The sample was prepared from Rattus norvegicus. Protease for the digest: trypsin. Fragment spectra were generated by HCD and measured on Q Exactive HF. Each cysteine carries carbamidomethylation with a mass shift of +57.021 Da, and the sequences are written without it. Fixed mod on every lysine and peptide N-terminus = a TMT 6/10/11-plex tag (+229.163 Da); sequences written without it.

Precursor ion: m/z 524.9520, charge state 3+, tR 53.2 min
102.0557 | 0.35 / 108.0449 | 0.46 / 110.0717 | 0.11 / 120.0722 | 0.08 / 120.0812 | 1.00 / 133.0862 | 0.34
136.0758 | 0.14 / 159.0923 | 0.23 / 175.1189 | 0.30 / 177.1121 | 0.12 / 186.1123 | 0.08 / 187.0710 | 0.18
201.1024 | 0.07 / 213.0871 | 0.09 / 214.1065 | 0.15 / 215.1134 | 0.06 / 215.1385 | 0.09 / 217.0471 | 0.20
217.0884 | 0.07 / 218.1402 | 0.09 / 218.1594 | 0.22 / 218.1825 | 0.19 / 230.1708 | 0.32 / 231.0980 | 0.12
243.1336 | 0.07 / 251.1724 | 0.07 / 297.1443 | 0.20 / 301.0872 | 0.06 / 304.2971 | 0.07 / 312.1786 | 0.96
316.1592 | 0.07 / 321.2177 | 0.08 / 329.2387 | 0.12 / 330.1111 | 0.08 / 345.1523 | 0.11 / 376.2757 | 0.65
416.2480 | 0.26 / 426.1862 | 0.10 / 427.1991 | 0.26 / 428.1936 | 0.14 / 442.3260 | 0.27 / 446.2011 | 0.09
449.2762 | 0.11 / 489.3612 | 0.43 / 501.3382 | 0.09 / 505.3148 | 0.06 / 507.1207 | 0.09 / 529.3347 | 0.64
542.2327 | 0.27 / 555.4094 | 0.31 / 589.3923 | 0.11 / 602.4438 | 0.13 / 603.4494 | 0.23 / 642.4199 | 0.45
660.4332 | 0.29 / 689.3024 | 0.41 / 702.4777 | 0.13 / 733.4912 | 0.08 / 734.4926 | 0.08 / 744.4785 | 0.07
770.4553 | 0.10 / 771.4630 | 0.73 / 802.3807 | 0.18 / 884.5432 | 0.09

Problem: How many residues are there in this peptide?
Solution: It has 10 residues.

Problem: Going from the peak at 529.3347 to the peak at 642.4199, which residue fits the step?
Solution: The two peaks differ by 113.0852; this matches leucine or isoleucine (L/I), residue mass 113.0841.

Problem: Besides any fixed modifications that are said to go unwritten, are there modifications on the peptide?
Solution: No modifications to list.

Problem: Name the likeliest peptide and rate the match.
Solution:
#1 WLLELFDDHR (confident, 99%)

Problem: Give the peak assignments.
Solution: 120.0812 (imm F), 312.1786 (y2), 771.4630 (b4), 529.3347 (b2), 642.4199 (b3), 689.3024 (y5), 102.0557 (imm E), 230.1708 (whole tag), 175.1189 (y1), 542.2327 (y4), 416.2480 (b1), 159.0923 (imm W), 802.3807 (y6), 214.1065 (y3^2+), 345.1523 (y5^2+), 110.0717 (imm H), 215.1385 (int. LE-28), 501.3382 (a2), 884.5432 (b5), 243.1336 (int. LE)

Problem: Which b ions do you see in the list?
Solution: b1, b2, b3, b4 and b5.

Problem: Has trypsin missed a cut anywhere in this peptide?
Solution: Missed sites: 0.

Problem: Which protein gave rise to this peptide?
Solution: RNA helicase (Dhx58, D3ZD46), residues 326 to 335 (not unique: other genes encoding it, 1).

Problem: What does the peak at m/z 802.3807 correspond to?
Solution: At m/z 802.3807 the ion is y6, which denotes the last 6 residues (LFDDHR), charge 1+.